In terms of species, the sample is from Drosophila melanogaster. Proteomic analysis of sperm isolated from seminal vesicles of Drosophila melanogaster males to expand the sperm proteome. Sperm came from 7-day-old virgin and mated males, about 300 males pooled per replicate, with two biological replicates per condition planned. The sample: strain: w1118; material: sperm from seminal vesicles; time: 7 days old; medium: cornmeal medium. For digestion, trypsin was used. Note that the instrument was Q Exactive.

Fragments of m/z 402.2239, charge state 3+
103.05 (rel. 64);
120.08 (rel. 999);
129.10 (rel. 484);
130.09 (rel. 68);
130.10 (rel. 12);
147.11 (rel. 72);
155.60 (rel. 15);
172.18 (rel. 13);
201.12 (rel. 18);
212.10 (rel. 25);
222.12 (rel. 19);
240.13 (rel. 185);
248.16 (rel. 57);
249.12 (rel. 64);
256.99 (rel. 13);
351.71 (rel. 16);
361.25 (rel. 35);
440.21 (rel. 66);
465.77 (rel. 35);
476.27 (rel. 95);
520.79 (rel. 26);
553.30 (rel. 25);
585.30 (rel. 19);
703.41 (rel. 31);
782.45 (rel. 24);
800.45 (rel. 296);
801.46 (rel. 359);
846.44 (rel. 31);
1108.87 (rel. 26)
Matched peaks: 147.11 is y1, 248.16 is y2, 361.25 is y3, 476.27 is y4, 703.41 is y7, 800.45 is y8, 129.10 is y1-H2O, 130.09 is y1-NH3, 520.79 is y10-NH3 2+, 249.12 is a2, 212.10 is int(PGG), 440.21 is int(PGGLD), 553.30 is int(PGGLDL), 120.08 is F immonium
ID: FEKPGGLDLTK (almost certain)
Chemical formula: C55H89N13O17 | Theoretical neutral mass: 1203.6499 Da | Precursor mass error: -0.1 ppm | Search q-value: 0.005 | Order not shown by the fragments: F1-K3, G5-L7